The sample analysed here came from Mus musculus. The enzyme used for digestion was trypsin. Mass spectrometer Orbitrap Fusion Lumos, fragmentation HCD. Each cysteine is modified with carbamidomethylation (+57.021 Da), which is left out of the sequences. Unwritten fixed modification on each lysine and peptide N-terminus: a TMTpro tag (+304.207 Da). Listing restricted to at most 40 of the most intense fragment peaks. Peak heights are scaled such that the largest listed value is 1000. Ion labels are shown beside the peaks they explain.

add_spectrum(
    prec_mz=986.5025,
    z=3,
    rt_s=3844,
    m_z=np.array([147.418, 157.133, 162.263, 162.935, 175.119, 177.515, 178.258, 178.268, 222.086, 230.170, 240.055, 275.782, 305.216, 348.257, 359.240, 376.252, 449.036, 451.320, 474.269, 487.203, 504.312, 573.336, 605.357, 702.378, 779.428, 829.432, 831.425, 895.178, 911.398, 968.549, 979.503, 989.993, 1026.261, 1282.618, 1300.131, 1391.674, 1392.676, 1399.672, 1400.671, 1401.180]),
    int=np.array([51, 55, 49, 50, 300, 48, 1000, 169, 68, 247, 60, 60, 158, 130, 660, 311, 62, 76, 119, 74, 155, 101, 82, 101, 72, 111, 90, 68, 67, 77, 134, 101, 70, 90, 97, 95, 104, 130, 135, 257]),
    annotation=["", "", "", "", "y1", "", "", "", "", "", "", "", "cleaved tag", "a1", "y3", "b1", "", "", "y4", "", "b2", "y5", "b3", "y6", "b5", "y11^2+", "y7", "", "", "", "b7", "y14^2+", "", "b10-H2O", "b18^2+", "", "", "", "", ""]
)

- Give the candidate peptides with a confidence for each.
  AQTSSAESSFSFCKEEVDALR
How sure: 0.99